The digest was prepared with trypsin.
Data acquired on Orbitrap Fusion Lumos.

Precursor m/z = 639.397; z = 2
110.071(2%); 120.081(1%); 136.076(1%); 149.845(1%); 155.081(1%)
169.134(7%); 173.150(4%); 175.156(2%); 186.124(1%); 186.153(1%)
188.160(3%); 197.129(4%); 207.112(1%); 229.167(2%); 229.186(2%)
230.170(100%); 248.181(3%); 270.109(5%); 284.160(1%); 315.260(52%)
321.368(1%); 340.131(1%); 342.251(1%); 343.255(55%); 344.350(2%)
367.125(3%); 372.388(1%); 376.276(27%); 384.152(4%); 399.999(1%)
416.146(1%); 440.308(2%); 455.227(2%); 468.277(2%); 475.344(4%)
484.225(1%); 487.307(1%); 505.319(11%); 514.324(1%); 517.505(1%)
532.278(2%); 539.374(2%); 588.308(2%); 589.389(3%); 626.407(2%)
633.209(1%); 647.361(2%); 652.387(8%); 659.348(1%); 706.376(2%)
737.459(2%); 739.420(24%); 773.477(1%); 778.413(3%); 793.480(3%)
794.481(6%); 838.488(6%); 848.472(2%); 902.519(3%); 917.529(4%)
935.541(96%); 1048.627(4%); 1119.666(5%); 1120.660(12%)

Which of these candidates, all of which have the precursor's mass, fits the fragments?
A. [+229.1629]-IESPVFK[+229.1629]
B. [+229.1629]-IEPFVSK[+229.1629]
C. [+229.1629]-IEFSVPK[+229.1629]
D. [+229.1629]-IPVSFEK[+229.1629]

D - [+229.1629]-IPVSFEK[+229.1629].

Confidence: very high, 99%
Peak labels:
* 120.081 = immonium F
* 169.134 = int PV-CO
* 197.129 = int PV
* 230.170 = intact tag
* 284.160 = int PVS
* 315.260 = a1
* 343.255 = b1
* 376.276 = y1
* 440.308 = b2
* 468.277 = y6++
* 487.307 = y2-H2O
* 505.319 = y2
* 539.374 = b3
* 626.407 = b4
* 652.387 = y3
* 739.420 = y4
* 773.477 = b5
* 838.488 = y5
* 902.519 = b6
* 917.529 = y6-H2O
* 935.541 = y6